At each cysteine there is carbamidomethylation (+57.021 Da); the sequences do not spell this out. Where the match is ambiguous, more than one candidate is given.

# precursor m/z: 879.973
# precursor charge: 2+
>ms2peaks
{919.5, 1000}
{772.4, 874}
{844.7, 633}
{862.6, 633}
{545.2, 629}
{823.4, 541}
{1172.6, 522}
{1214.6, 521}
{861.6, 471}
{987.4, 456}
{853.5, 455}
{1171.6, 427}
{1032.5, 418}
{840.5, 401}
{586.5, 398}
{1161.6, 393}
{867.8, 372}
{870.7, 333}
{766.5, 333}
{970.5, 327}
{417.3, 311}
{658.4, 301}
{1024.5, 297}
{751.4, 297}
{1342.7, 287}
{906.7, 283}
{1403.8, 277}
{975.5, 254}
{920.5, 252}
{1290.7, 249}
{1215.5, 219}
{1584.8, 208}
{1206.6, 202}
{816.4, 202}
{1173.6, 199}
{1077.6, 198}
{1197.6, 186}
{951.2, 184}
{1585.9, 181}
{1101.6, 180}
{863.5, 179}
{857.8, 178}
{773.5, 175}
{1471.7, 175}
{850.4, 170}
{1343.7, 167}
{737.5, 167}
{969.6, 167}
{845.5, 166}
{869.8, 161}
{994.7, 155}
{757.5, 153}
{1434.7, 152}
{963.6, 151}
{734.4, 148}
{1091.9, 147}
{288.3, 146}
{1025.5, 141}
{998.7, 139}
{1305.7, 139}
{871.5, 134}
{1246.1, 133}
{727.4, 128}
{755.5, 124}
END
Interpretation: NLQLEELFNLQELR (prob. 99%)
Modifications: none
Elemental formula: C78H127N21O25
Matched intensity: 53%
Bonds covered: 12 of 13
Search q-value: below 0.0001
Interpreted peaks:
- 417.3: y3
- 545.2: y4
- 658.4: y5
- 727.4: b6
- 755.5: y6-NH3
- 757.5: y12-H2O++
- 766.5: y12++
- 772.4: y6
- 773.5: y6 13C
- 823.4: y13++ or b7-NH3
- 840.5: b7
- 870.7: precursor-H2O++
- 919.5: y7
- 920.5: y7 13C
- 970.5: b8-NH3
- 987.4: b8
- 1032.5: y8
- 1101.6: b9
- 1161.6: y9
- 1197.6: b10-NH3
- 1214.6: b10
- 1215.5: b10 13C
- 1290.7: y10
- 1342.7: b11
- 1343.7: b11 13C
- 1403.8: y11
- 1471.7: b12
- 1584.8: b13
- 1585.9: b13 13C

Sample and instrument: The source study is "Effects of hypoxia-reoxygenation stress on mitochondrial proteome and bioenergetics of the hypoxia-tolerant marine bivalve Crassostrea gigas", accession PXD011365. The analysed material came from Magallana gigas. The sample: material: gill mitochondria; extract: phosphoprotein-enriched mitochondrial proteins. Peptides were generated by digestion with trypsin. Expect fragment mass errors of up to 0.5 m/z.